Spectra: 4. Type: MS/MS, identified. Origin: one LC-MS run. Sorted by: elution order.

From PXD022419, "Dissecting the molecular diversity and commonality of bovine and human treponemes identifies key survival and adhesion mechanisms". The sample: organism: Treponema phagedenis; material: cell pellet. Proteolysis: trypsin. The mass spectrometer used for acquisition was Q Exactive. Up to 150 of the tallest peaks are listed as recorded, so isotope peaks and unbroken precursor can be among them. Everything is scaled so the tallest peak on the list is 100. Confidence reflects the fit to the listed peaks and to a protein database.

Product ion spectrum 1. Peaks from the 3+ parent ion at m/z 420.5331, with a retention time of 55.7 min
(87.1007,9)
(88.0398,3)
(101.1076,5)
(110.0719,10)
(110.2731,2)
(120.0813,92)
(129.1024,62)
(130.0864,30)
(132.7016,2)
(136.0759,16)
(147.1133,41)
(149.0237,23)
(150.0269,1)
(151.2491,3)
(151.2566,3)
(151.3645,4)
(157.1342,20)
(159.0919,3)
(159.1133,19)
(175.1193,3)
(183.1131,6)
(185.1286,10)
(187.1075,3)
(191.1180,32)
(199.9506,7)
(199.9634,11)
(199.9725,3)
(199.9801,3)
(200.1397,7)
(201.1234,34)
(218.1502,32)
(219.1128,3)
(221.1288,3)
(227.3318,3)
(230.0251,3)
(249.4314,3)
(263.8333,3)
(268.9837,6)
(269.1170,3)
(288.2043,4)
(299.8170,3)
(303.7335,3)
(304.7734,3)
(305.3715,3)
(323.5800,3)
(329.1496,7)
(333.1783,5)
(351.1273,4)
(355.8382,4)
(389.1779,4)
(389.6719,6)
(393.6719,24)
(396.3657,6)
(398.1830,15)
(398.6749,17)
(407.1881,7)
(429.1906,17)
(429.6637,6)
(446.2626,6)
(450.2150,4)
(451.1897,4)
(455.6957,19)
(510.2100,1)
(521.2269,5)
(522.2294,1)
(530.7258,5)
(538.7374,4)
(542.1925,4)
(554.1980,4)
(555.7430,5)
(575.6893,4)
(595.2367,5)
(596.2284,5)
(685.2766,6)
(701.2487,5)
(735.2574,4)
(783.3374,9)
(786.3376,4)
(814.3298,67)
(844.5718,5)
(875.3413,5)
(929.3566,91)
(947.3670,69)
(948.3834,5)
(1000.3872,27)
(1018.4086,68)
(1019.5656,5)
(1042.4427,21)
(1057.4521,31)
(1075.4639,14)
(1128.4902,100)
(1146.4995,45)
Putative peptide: IAFDSIEIDAK with a calcium ion in place of two protons (+37.947 Da); the site is not settled
Probability: 90%
Fragment ions:
immonium D 88.04
immonium K 101.11
immonium F 120.08
y1-H2O 129.10
y1-NH3 130.09
y1 147.11
a2 157.13
b2 185.13
internal-AF-CO 191.12
y2-H2O 200.14
y2-NH3 201.12
y2 218.15
internal-AF 219.11
y3 333.18
y7-H2O^2 398.18
y7-NH3^2 398.67
y7^2 407.19
y4 446.26
y8-H2O^2 455.70
y5-H2O 595.24
y5-NH3 596.23
a7 786.34
b7 814.33
b9 1042.44
y9-H2O 1057.45
y9 1075.46
y10-H2O 1128.49
y10 1146.50

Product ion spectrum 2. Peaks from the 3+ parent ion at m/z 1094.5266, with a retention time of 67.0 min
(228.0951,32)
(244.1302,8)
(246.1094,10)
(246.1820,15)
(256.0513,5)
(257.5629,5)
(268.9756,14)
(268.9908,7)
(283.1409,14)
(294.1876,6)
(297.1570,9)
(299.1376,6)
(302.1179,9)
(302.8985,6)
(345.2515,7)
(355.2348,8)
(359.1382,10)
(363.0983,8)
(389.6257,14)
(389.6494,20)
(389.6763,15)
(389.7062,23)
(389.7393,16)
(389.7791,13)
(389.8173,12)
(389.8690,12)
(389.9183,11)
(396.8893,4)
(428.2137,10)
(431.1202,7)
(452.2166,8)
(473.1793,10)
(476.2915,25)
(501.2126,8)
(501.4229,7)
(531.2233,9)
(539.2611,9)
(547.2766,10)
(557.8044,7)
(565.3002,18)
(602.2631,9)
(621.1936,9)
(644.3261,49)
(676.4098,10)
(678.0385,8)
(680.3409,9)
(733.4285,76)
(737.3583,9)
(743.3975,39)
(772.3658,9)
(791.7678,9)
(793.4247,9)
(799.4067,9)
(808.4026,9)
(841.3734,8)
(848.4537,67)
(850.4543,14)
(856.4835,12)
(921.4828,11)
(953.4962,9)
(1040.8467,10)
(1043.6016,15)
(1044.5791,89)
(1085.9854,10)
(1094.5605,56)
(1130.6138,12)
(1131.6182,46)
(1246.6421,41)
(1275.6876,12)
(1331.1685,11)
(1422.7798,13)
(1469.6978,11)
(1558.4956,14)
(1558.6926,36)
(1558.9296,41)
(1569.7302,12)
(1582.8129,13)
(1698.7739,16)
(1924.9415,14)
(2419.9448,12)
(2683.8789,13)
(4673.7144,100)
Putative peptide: GTSMTAAGIADGSHVLLEYC(+57.02)NSPVN(+0.98)GSIMVVK selected as M+2
Probability: 90%
Fragment ions:
b3-H2O 228.10
internal-TAA 244.13
b3 246.11
y2 246.18
internal-NSP 299.14
y3 345.25
b4-H2O 359.14
y4 476.29
b6-H2O 531.22
y11-NH3^2 557.80
b7-H2O 602.26
y6 676.41
y7 733.43
b9-H2O 772.37
y8 848.45
y10 1044.58
y11 1131.62
b16 1469.70
b17 1582.81

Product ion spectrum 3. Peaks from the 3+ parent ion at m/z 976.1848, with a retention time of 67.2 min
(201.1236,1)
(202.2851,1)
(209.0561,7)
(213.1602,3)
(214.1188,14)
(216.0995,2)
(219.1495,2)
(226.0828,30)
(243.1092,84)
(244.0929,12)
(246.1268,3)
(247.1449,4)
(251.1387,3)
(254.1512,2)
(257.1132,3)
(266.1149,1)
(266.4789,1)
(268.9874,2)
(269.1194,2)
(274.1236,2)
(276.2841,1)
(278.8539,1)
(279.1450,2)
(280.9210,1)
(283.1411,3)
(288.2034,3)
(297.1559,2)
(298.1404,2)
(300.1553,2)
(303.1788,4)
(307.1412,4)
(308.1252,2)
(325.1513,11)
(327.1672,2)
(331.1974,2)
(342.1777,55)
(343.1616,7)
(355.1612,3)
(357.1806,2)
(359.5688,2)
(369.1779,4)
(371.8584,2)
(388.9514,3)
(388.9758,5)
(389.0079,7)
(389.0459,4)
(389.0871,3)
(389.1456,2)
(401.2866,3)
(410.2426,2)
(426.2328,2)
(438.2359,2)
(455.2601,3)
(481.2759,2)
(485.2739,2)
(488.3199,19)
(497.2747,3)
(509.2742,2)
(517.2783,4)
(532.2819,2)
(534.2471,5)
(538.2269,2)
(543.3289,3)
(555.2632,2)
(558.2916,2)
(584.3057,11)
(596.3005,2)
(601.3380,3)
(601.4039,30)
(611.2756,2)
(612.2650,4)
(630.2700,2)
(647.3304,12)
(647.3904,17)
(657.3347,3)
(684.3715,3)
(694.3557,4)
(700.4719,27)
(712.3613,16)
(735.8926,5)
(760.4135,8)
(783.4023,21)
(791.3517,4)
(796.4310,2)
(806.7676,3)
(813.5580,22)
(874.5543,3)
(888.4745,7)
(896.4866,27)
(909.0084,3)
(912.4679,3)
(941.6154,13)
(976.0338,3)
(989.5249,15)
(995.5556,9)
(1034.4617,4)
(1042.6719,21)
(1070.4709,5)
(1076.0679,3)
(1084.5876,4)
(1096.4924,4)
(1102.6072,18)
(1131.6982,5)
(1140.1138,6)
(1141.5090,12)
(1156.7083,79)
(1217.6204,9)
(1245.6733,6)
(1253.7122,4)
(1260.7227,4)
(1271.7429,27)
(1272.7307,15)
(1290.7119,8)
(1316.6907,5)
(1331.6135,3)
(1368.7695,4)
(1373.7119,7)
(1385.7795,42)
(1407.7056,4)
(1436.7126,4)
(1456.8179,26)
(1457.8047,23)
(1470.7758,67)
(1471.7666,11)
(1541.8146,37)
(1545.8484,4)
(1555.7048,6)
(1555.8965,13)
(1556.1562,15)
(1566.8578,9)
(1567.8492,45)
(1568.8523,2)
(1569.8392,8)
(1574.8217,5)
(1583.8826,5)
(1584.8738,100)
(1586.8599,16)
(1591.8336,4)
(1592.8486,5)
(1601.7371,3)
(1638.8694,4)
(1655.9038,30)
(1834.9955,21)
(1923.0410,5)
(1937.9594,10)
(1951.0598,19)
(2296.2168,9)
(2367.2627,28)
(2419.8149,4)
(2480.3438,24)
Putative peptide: NQILNQSGTAMLAQANS(+27.99)NTQLVLSLLR
Probability: 90%
Fragment ions:
internal-LS 201.12
internal-LV 213.16
internal-QS 216.10
b2-NH3 226.08
b2 243.11
y2 288.20
y3 401.29
y4 488.32
y5 601.40
b6-NH3 694.36
y6 700.47
y7 813.56
y8 941.62
y9 1042.67
y10 1156.71
y11 1271.74
y12 1385.78
y13 1456.82
y14-H2O 1566.86
y14-NH3 1567.85
y14-NH3 isotope 1568.85
y14 1584.87
y15 1655.90

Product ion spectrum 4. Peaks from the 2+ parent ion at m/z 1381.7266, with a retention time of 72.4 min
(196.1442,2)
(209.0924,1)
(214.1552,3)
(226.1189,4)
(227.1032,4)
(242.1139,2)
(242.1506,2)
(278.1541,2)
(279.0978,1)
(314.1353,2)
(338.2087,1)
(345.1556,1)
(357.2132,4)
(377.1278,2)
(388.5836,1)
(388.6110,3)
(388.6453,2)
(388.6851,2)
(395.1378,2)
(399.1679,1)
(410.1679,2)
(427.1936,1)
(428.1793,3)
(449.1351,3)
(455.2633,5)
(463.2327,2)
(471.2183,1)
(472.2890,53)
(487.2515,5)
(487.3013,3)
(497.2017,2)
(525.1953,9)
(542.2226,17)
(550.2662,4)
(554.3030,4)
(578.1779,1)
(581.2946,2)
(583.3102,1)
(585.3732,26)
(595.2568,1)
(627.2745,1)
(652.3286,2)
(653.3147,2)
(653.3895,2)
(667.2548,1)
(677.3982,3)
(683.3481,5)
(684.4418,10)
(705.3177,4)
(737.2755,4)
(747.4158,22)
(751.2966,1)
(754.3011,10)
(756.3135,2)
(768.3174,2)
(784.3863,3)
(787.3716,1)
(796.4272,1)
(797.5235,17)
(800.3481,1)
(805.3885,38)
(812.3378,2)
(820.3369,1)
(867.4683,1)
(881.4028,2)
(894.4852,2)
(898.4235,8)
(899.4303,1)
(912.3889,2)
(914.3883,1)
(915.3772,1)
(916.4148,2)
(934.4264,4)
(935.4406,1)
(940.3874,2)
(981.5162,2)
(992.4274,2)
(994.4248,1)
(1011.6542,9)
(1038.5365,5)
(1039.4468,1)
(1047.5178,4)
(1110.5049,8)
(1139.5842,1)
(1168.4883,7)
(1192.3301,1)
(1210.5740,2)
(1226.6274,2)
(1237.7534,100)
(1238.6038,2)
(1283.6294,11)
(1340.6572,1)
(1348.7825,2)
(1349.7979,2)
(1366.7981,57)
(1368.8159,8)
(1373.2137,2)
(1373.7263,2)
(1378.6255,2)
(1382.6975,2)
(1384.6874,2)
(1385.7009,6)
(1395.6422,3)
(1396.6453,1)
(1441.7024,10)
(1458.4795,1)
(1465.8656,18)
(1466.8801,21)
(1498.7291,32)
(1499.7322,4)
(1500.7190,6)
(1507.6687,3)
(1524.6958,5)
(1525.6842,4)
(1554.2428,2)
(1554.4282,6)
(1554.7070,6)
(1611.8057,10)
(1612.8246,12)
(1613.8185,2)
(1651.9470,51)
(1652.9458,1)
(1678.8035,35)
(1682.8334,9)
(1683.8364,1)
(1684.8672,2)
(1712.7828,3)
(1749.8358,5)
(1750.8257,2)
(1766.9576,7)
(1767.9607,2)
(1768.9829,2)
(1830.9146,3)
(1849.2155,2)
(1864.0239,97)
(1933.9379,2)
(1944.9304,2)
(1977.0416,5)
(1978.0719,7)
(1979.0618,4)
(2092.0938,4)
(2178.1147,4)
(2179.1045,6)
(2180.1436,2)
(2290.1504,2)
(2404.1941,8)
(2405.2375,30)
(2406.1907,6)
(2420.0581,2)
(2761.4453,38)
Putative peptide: DKIPESNNPDWVEPETILVIPSIR selected as M+1
Probability: 99%
Fragment ions:
b2-H2O 226.12
b2-NH3 227.10
internal-PES 314.14
b3 357.21
internal-PDW 399.17
internal-PESN 428.18
y4-NH3 455.26
y4 472.29
internal-PESNN 542.22
b5 583.31
y5 585.37
internal-PDWVE 627.27
b6-H2O 652.33
b6-NH3 653.31
internal-PETILV 653.39
y6 684.44
b7 784.39
y7 797.52
b8-NH3 881.40
b8 898.42
b8 isotope 899.43
y9 1011.65
b10 1110.50
y11 1237.75
y12-H2O 1348.78
y12 1366.80
b12-NH3 1378.63
b12 1395.64
b12 isotope 1396.65
y13 1465.87
y13 isotope 1466.88
b13-NH3 1507.67
b13 1524.70
y14 1651.95
y14 isotope 1652.95
y15 1766.96
y15 isotope 1767.96
y16 1864.02
y17 1978.07
y17 isotope 1979.06
y18 2092.09
b20 2290.15
y21 2405.24
p 2761.45